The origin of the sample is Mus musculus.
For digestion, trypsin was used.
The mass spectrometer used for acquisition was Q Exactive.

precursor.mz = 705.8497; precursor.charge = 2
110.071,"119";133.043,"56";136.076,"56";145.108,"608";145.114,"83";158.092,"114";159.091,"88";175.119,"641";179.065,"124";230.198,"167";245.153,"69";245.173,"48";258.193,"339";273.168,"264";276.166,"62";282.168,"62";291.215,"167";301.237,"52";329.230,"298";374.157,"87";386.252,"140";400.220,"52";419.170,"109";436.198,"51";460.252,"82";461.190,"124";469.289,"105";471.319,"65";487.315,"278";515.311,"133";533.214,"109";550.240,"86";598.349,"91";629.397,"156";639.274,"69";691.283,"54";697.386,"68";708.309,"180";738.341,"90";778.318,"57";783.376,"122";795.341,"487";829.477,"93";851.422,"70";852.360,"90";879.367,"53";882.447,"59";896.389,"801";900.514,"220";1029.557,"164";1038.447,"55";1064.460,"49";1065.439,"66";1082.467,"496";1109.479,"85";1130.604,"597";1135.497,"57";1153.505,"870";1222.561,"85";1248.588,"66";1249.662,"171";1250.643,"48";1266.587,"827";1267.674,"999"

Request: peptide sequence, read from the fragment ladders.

Precursor at m/z 705.8497 and 2+, hence neutral mass 1409.685 Da.

Start at 19.018 (water plus a proton) and follow the y series from the C-terminus:
y1 175.119: +156.101 = R
y2 276.166: +101.047 = T
y3 436.198: +160.032 = C(+57.02)
y4 550.240: +114.042 = N
y6 708.309: +158.069 = a gap consistent with A + S, or G + T
y7 795.341: +87.032 = S
y8 896.389: +101.048 = T
y9 1082.467: +186.078 = W
y10 1153.505: +71.038 = A
From the last y ion to the whole peptide (MH+): 257.19 = L/I with the terminal +144.10

b series, read from the N-terminus, beginning at a proton (1.007):
b1 258.193: +257.186 = L/I with the terminal +144.10
b2 329.230: +71.037 = A
b3 515.311: +186.081 = W

Sequence with mass gaps: [iTRAQ4plex]-LAWTS<158.069>NC[Carbamidomethyl]TR. Leu and Ile weigh the same, so both are written L.

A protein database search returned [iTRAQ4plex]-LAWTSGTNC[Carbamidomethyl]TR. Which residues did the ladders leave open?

GT accounts for the 158.069 gap (calc. 158.069).
Calculated mass 1409.684 Da; observed 1409.685 Da.

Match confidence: 99%
Marked peaks: C(cam) immonium = 133.043 | cleaved tag = 145.108 | y1-NH3 = 158.092 | W immonium = 159.091 | y1 = 175.119 | a1 = 230.198 | b1 = 258.193 | y2 = 276.166 | a2 = 301.237 | b2 = 329.230 | y3-NH3 = 419.170 | y3 = 436.198 | a3 = 487.315 | b3 = 515.311 | y4-NH3 = 533.214 | y4 = 550.240 | b4-H2O = 598.349 | y6-NH3 = 691.283 | y6 = 708.309 | y7-NH3 = 778.318 | y7 = 795.341 | y8-NH3 = 879.367 | y8 = 896.389 | y9-H2O = 1064.460 | y9-NH3 = 1065.439 | y9 = 1082.467 | y10-H2O = 1135.497 | y10 = 1153.505